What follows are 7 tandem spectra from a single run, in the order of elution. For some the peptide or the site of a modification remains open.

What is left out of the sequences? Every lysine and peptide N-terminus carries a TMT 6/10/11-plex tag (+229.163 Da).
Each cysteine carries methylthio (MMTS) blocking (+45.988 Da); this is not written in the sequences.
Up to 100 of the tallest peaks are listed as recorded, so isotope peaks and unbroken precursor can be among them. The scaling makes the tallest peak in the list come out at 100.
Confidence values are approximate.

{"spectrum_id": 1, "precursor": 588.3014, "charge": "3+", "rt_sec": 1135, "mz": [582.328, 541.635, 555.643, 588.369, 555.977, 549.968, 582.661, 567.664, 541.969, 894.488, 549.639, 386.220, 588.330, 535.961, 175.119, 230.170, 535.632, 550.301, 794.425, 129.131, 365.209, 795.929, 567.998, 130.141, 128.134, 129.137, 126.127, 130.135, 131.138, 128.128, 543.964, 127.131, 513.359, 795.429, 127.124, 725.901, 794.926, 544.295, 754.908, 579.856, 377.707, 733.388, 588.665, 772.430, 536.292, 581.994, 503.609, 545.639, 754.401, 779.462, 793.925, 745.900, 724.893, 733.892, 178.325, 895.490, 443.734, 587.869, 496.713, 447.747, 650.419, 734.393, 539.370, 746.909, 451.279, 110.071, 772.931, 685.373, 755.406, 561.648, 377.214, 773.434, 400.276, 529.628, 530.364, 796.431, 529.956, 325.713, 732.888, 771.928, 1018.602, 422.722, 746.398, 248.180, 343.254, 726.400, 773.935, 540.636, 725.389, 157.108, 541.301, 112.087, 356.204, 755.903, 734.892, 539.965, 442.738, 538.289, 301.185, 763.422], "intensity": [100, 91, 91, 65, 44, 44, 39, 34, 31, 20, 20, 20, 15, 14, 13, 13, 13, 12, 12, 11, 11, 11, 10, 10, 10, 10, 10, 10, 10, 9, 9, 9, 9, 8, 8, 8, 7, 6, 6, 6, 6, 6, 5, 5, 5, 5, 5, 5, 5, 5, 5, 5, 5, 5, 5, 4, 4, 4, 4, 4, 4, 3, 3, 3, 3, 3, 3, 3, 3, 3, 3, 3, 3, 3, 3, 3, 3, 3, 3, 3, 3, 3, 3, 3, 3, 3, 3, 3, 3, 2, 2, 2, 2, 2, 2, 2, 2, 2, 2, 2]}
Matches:
* LGIHEDS[Phospho]TNRRR, probable
* LGIHEDST[Phospho]NRRR, unlikely
The peaks do not settle the modification site.
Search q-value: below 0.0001 | From protein: Heat shock protein HSP 90-beta (Hsp90ab1, P11499)
Annotated peaks for the leading candidate: immonium H 110.071, immonium R-NH3 112.087, reporter ion 126.127, reporter ion 127.124, reporter ion 127.131, reporter ion 128.128, reporter ion 128.134, reporter ion 129.131, reporter ion 129.137, reporter ion 130.135, reporter ion 130.141, reporter ion 131.138, y1-H2O 157.108, y1 175.119, whole tag 230.170, y4^2 301.185, b4^2 325.713, b1 343.254, y6-H3PO4^2 386.220, b2 400.276, y7-H3PO4^2 443.734, b6^2 447.747, b3 513.359, precursor-H3PO4^3 555.643, precursor-H3PO4^3 iso1 555.977, b4 650.419, b11-H3PO4^2 745.900, b11-H3PO4^2 iso1 746.398, b5 779.462, b6 894.488, b6 iso1 895.490

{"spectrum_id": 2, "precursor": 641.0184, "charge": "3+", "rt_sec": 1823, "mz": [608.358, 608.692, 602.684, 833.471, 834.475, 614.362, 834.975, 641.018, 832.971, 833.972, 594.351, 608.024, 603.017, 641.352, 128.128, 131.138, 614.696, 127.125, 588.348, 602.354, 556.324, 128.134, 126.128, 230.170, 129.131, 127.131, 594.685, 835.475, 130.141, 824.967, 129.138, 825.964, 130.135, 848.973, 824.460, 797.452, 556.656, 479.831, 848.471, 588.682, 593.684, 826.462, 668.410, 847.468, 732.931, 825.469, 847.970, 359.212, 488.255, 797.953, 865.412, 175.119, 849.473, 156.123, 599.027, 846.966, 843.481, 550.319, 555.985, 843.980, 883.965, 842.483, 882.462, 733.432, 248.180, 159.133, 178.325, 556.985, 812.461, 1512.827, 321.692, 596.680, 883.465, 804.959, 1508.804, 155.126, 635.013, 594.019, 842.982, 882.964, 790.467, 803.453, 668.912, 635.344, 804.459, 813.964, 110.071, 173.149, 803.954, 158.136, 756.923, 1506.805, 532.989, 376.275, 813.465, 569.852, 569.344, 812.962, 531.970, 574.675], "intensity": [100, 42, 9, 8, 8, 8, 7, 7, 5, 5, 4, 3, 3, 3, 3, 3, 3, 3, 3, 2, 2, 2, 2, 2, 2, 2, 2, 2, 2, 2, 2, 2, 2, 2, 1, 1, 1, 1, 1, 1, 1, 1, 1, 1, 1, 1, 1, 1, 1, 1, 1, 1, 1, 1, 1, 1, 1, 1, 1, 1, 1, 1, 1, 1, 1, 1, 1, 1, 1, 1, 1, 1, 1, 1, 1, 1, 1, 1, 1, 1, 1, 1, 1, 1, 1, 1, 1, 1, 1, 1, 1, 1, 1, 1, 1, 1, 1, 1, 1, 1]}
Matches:
* EETFEKKS[Phospho]R, probable
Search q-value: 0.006 | From protein: Myomesin-1 (Myom1, Q62234)
Annotated peaks: reporter ion 126.128, reporter ion 127.125, reporter ion 127.131, reporter ion 128.128, reporter ion 128.134, reporter ion 129.131, reporter ion 129.138, reporter ion 130.135, reporter ion 130.141, reporter ion 131.138, y1 175.119, whole tag 230.170, b1 359.212, y4-H3PO4^2 479.831, b2 488.255, precursor-H3PO4^3 608.358, precursor-H3PO4^3 iso1 608.692, precursor-H2O^3 635.013, precursor-H2O^3 iso1 635.344, precursor^3 641.018, precursor^3 iso1 641.352, y7-H3PO4^2 668.410, y7-H3PO4^2 iso1 668.912, y8-H3PO4^2 732.931, y8-H3PO4^2 iso1 733.432, b7^2 790.467, b8-H3PO4^2 824.967, b8-H3PO4^2 iso1 825.469, b5 865.412

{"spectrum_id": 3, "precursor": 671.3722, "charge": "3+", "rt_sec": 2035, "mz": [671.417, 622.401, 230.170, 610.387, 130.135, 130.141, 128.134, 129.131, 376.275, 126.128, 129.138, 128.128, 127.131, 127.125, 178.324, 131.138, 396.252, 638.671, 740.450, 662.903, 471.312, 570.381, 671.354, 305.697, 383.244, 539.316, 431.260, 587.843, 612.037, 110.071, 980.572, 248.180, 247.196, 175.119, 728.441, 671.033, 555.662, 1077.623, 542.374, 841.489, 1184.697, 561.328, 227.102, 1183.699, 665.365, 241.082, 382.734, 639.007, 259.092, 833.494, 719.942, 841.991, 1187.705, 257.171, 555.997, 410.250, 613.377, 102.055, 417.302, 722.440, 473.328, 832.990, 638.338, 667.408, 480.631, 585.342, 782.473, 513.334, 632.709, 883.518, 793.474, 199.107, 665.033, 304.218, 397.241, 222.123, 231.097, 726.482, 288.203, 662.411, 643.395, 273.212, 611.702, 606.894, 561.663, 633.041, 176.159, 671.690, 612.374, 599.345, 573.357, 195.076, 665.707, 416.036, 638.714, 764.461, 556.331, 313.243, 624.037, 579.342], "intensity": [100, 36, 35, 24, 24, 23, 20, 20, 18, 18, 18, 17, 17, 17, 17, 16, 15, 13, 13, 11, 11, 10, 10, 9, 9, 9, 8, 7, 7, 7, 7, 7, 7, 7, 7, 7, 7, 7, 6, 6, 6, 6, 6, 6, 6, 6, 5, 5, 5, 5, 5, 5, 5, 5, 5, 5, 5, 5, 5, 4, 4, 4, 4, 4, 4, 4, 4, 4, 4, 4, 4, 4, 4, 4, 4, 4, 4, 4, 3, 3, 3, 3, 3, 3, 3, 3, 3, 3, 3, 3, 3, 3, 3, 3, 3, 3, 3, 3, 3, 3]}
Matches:
* AAVVTS[Phospho]PPPTTAPHK, likely
* AAVVT[Phospho]SPPPTTAPHK, unlikely
The peaks do not settle the modification site.
From protein: Alpha-adducin (Add1, Q9QYC0)
Annotated peaks for the leading candidate: immonium H 110.071, reporter ion 126.128, reporter ion 127.125, reporter ion 127.131, reporter ion 128.128, reporter ion 128.134, reporter ion 129.131, reporter ion 129.138, reporter ion 130.135, reporter ion 130.141, reporter ion 131.138, whole tag 230.170, y2^2 257.171, a1 273.212, y3^2 305.697, y1 376.275, y5-H2O^2 382.734, b3 471.312, y2 513.334, y8^2 539.316, b4 570.381, y9^2 587.843, y3 610.387, precursor-H3PO4^3 638.714, precursor-H2O^3 665.365, b6-H3PO4 740.450, y5-H2O 764.461, y5 782.473, y6 883.518, y7 980.572, y8 1077.623

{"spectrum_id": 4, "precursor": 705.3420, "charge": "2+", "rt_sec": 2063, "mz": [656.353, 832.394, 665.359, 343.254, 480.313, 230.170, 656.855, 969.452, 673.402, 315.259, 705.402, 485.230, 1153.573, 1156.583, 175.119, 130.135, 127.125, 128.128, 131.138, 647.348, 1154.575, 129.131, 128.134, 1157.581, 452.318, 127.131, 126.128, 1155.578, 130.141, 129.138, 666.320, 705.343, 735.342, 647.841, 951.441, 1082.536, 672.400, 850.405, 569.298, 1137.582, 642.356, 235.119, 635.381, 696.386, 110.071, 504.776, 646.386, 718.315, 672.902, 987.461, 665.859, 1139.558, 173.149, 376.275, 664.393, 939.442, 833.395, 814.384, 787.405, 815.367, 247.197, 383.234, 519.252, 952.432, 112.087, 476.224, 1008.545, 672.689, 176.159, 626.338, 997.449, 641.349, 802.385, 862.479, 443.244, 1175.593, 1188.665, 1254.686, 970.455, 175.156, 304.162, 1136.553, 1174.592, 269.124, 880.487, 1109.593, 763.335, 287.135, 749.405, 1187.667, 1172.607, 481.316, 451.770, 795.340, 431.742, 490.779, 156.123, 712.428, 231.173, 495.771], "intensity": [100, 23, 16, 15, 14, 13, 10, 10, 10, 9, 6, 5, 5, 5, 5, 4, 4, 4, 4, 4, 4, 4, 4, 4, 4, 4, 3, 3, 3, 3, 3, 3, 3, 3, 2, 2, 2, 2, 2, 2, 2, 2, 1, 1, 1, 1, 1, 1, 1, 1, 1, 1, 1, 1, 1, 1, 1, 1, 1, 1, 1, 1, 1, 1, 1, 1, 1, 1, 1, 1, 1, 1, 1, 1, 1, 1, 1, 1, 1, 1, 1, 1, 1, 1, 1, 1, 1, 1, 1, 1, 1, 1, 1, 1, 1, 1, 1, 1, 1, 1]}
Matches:
* IHPS[Phospho]FSQER, probable
* IHPSFS[Phospho]QER, unlikely
The peaks do not settle the modification site.
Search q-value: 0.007 | From protein: Isoform 3 of Titin (Ttn, A2ASS6-3)
Annotated peaks for the leading candidate: immonium H 110.071, immonium R-NH3 112.087, reporter ion 126.128, reporter ion 127.125, reporter ion 127.131, reporter ion 128.128, reporter ion 128.134, reporter ion 129.131, reporter ion 129.138, reporter ion 130.135, reporter ion 130.141, reporter ion 131.138, y1 175.119, whole tag 230.170, whole tag iso1 231.173, int HP 235.119, y2-NH3 287.135, y2 304.162, a1 315.259, b1 343.254, a2 452.318, b2 480.313, b2 iso1 481.316, y8-H3PO4^2 485.230, b7-H3PO4^2 504.776, y4 519.252, b8-H3PO4^2 569.298, b4-H3PO4 646.386, precursor-H3PO4^2 656.353, precursor-H3PO4^2 iso1 656.855, y5 666.320, precursor^2 705.343, y6-H3PO4 735.342, y7-H3PO4 832.394, y7-H3PO4 iso1 833.395, b6-H3PO4 880.487, y8-H3PO4 969.452, y8-H3PO4 iso1 970.455, b7-H3PO4 1008.545, b8-H3PO4 1137.582

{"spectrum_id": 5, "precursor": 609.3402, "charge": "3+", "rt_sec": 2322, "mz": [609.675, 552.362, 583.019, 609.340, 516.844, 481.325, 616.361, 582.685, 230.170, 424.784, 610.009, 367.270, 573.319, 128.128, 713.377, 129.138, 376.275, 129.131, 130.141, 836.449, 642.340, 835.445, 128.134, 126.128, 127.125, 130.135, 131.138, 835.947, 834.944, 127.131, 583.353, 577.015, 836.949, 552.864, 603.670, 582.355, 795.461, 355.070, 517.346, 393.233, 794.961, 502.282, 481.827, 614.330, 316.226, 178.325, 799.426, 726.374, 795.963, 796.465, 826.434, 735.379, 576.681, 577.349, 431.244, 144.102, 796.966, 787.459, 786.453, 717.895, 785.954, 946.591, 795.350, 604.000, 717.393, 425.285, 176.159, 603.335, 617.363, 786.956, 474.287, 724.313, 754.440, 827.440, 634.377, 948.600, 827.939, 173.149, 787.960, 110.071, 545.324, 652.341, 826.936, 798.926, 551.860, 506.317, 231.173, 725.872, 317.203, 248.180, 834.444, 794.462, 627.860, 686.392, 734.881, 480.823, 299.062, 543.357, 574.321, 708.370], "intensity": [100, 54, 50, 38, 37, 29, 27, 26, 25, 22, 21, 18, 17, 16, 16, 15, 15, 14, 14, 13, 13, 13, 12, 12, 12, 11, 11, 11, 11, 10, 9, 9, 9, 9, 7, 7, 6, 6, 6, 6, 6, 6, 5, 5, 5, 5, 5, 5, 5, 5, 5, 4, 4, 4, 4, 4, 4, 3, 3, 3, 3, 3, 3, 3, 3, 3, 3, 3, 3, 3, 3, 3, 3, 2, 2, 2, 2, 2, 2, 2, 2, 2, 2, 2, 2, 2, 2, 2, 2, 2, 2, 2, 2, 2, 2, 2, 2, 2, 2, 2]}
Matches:
* YLQTY[Phospho]KDK, confident
From protein: Sarcalumenin (Srl, Q7TQ48)
Annotated peaks: reporter ion 126.128, reporter ion 127.125, reporter ion 127.131, reporter ion 128.128, reporter ion 128.134, reporter ion 129.131, reporter ion 129.138, reporter ion 130.135, reporter ion 130.141, reporter ion 131.138, whole tag 230.170, whole tag iso1 231.173, y1 376.275, b1 393.233, y3^2 424.784, y3^2 iso1 425.285, b2 506.317, precursor-H3PO4^3 576.681, precursor-H2O^3 603.335, precursor-NH3^3 603.670, precursor-NH3^3 iso1 604.000, precursor^3 609.340, b3-H2O 616.361, b3-H2O iso1 617.363, b3 634.377, y6-NH3^2 652.341, y7^2 717.393, y7^2 iso1 717.895, b7^2 725.872

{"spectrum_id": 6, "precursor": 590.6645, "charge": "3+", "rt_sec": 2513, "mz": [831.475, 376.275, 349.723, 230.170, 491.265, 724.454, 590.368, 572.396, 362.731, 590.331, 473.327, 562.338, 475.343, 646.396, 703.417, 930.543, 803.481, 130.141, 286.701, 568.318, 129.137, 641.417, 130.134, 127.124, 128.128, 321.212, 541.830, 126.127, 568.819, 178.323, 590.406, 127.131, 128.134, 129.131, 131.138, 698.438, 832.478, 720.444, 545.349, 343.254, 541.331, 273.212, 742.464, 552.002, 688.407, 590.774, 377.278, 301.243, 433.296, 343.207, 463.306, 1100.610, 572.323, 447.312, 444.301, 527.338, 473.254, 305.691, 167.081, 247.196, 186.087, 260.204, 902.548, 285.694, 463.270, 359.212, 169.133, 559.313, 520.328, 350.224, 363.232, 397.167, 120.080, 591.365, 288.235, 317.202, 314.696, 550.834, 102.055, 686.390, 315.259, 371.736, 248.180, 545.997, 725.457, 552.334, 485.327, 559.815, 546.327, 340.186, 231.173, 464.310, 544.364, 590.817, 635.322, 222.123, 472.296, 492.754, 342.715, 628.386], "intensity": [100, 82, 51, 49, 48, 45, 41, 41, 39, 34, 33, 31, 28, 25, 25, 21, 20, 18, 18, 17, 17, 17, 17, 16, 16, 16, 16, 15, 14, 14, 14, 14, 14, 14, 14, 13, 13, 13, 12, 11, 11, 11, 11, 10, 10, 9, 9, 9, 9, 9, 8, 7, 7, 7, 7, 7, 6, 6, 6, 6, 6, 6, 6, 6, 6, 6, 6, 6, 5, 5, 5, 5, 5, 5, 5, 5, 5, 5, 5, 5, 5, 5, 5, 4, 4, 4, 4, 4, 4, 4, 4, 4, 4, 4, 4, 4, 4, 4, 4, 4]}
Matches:
* LTTTGQVTS[Phospho]PVK, confident
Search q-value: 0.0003 | From protein: DNA ligase 3 (Lig3, P97386)
Annotated peaks: reporter ion 126.127, reporter ion 127.124, reporter ion 127.131, reporter ion 128.128, reporter ion 128.134, reporter ion 129.131, reporter ion 129.137, reporter ion 130.134, reporter ion 130.141, reporter ion 131.138, whole tag 230.170, whole tag iso1 231.173, y3^2 286.701, a1 315.259, y4-H3PO4^2 321.212, b1 343.254, y5-H3PO4^2 371.736, y1 376.275, y1 iso1 377.278, b2 444.301, y2 475.343, b3-H2O 527.338, b3 545.349, y3 572.396, b4-H2O 628.386, y4-H3PO4 641.417, b4 646.396, b5 703.417, y5-H3PO4 742.464, a6 803.481, b6 831.475, b6 iso1 832.478, a7 902.548, b7 930.543, b9-H3PO4 1100.610

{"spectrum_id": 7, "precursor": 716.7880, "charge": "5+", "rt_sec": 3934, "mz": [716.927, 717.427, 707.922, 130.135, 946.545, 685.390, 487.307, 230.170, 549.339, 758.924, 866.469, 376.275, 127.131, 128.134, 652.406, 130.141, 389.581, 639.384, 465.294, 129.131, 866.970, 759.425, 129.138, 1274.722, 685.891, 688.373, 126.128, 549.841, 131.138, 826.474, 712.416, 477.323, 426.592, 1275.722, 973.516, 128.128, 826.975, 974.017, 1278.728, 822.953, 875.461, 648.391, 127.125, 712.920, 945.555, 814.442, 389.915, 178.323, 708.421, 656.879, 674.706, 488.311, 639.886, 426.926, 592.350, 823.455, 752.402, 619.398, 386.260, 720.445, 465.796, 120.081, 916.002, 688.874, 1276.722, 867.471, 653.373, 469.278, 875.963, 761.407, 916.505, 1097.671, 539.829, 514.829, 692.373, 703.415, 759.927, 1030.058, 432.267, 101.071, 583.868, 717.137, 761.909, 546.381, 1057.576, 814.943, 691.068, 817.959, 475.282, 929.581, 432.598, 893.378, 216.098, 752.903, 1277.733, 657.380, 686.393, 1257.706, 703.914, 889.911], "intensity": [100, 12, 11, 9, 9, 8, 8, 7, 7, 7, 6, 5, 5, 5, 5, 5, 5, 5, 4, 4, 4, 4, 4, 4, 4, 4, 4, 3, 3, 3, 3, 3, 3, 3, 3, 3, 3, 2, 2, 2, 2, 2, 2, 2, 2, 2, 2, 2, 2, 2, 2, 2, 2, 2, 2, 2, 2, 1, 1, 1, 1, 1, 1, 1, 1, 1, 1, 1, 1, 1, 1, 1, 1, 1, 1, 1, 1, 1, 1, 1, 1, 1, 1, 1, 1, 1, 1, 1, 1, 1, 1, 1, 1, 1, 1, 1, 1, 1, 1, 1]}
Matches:
* KLGGDVS[Phospho]PTQIDVSQFGSFKEDTK, confident
From protein: Microtubule-associated protein 1B (Map1b, P14873)
Annotated peaks: immonium Q 101.071, immonium F 120.081, reporter ion 126.128, reporter ion 127.125, reporter ion 127.131, reporter ion 128.128, reporter ion 128.134, reporter ion 129.131, reporter ion 129.138, reporter ion 130.135, reporter ion 130.141, reporter ion 131.138, int SQ 216.098, whole tag 230.170, y1 376.275, b5^2 465.294, b5^2 iso1 465.796, y2 477.323, int KE 487.307, int KE iso1 488.311, b6^2 514.829, y5^2 539.829, b7-H3PO4^2 549.339, b7-H3PO4^2 iso1 549.841, y3 592.350, b9-H3PO4^2 648.391, y7^2 656.879, y7^2 iso1 657.380, y8^2 685.390, y8^2 iso1 685.891, y8^2 iso2 686.393, b9-H2O^2 688.373, b9-H2O^2 iso1 688.874, b10-H3PO4^2 712.416, b10-H3PO4^2 iso1 712.920, b10-H2O^2 752.402, b10-H2O^2 iso1 752.903, y9^2 758.924, y9^2 iso1 759.425, y9^2 iso2 759.927, b10^2 761.407, b10^2 iso1 761.909, y10-NH3^2 814.442, y10-NH3^2 iso1 814.943, y10^2 822.953, y10^2 iso1 823.455, b12-H3PO4^2 826.474, b12-H3PO4^2 iso1 826.975, y11^2 866.469, y11^2 iso1 866.970, y11^2 iso2 867.471, b12^2 875.461, b12^2 iso1 875.963, y12^2 916.002, y12^2 iso1 916.505, b5 929.581, y13^2 973.516, y13^2 iso1 974.017, y14^2 1030.058, b7-H3PO4 1097.671

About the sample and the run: Sample species: Mus musculus. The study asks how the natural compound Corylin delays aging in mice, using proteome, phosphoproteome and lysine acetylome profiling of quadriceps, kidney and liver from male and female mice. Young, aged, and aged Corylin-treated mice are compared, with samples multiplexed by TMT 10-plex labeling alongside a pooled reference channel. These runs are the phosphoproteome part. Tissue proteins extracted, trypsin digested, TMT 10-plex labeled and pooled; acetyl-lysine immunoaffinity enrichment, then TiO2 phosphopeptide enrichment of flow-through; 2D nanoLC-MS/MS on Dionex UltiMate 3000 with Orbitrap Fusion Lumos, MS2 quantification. Conditions of this sample: strain: C57BL/6J; material: quadriceps muscle; extract: TiO2 phosphopeptide enrichment (acetyl-lysine flow-through); sex: female; mixed groups: young, aged, aged + Corylin, pooled reference. The digestion used trypsin. Mass spectrometer used: Orbitrap Fusion Lumos.